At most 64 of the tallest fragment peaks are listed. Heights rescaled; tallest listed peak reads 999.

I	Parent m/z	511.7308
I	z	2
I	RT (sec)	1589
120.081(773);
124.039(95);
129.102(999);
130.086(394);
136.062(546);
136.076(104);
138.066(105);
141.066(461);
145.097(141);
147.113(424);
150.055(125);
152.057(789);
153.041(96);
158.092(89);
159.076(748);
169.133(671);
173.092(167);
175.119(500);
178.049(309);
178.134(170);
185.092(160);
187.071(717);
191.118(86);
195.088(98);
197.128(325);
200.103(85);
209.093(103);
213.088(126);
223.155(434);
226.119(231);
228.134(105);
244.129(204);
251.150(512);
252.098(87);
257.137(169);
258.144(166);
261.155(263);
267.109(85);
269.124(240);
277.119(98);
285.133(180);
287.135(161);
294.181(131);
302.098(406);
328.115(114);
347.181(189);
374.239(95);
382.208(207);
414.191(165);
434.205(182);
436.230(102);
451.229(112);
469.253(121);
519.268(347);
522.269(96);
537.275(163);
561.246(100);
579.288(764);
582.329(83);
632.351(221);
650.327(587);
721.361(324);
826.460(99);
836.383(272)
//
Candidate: GEDAAGAFER
Match probability: 99%
PTMs: none; Theoretical neutral mass: 1021.4465 Da; Precursor mass error: +0.5 ppm; Backbone bonds with an ion: 7 of 9; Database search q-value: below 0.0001; Protein: Magnesium transporter MgtE (PMI1580, B4EY94); Residues: 255-264; Taxon: Proteus mirabilis; Residues the ladder does not order: G1-E2, F8-E9
Ions assigned: 175.119 [y1]; 451.229 [y3]; 522.269 [y4]; 579.288 [y5]; 650.327 [y6]; 721.361 [y7]; 836.383 [y8]; 187.071 [b2]; 302.098 [b3]; 158.092 [y1-NH3]; 287.135 [y2-NH3]; 434.205 [y3-NH3]; 159.076 [a2]; 200.103 [int(AAG)]; 120.081 [immonium F]

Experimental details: Organisms in this study: Candida albicans and Proteus mirabilis HI4320. Sample details: strain: HI4320; medium: KBM cell culture medium; treatment: none (unconditioned medium); time: 5 h. Peptides were generated by digestion with trypsin. The instrument in this experiment was Q Exactive HF.